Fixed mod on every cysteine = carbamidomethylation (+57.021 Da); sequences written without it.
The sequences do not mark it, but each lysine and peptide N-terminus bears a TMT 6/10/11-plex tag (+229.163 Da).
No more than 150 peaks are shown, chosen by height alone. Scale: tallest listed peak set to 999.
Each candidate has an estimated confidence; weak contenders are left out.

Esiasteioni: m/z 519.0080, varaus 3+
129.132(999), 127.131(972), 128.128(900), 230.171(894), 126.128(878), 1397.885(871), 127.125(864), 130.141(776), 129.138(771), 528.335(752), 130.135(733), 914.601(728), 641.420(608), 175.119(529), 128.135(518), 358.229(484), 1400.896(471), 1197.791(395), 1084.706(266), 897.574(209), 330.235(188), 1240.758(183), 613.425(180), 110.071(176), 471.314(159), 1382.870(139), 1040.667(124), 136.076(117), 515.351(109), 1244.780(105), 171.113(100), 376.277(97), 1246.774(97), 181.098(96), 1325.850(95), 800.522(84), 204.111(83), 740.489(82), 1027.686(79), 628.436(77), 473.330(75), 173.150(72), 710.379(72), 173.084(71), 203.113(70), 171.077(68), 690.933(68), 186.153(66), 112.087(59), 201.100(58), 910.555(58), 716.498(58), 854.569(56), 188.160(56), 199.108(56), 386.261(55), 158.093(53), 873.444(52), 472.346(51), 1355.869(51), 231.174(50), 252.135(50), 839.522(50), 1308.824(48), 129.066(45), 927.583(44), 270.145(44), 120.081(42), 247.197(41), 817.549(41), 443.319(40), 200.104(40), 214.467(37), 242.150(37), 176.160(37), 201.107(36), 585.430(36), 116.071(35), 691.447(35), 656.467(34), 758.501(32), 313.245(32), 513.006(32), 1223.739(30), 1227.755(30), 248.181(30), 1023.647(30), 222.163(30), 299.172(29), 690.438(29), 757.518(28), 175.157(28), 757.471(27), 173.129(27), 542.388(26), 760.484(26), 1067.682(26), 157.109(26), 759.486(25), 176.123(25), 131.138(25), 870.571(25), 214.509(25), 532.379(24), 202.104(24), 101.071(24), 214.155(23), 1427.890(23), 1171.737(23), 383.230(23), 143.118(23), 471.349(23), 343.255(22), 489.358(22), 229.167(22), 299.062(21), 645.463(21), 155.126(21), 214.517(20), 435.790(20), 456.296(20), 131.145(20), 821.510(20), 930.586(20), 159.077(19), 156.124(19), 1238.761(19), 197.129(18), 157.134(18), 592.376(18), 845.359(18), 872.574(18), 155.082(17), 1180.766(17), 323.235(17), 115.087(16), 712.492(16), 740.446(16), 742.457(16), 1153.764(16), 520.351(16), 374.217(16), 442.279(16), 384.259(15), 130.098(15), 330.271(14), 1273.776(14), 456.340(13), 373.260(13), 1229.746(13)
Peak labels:
175.119,y1 +R
532.379,y2 +K
645.463,y3 +L
323.235,y3++
716.498,y4 +A
817.549,y5 +T
914.601,y6 +P
1027.686,y7 +L
1084.706,y8 +G
1197.791,y9 +L
358.229,b1 +Q
471.314,b2 +L
528.335,b3 +G
641.420,b4 +L
839.522,b6 +PT
910.555,b7 +A
1023.647,b8 +L
157.109,y1-H2O
158.093,y1-NH3
515.351,y2-NH3
628.436,y3-NH3
800.522,y5-NH3
897.574,y6-NH3
1067.682,y8-NH3
1180.766,y9-NH3
821.510,b6-H2O
330.235,a1
443.319,a2
613.425,a4
513.006,precursor-H2O+++
143.118,int(LG-CO)
171.113,int(LG)
181.098,int(PT-H2O)
199.108,int(PT)
252.135,int(PTA-H2O)
270.145,int(PTA)
383.230,int(LPTA)
471.349,int(LK)
542.388,int(ALK)
740.489,int(PTALK)
101.071,immonium Q
112.087,immonium R-NH3
230.171,whole tag
126.128,reporter
127.125,reporter
127.131,reporter
128.128,reporter
128.135,reporter
129.132,reporter
129.138,reporter
130.135,reporter
130.141,reporter
131.138,reporter
131.145,reporter
176.123,y1 iso1
231.174,whole tag iso1
Candidate sequences:
1) QLGLPTALKR, probability 0.99
Precursor error: -0.1 ppm; Explained intensity: 74%; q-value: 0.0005; Species: Homo sapiens; Residues the ladder does not order: none

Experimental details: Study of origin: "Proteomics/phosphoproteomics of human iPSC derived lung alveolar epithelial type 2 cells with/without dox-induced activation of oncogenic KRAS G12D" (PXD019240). The biological source of the sample is Homo sapiens. Recorded for this sample: strain: iPSC line with NKX2-1 GFP and SFTPC tdTomato reporters; material: iPSC-derived alveolar epithelial type 2 cells; genotype: doxycycline-inducible KRAS G12D in AAVS1; extract: whole proteome; tmt mix: doxycycline vs vehicle. Digestion was done with trypsin. Instrument = Q Exactive HF-X. Where isotope peaks gave a fragment's charge, it was converted to its singly charged m/z.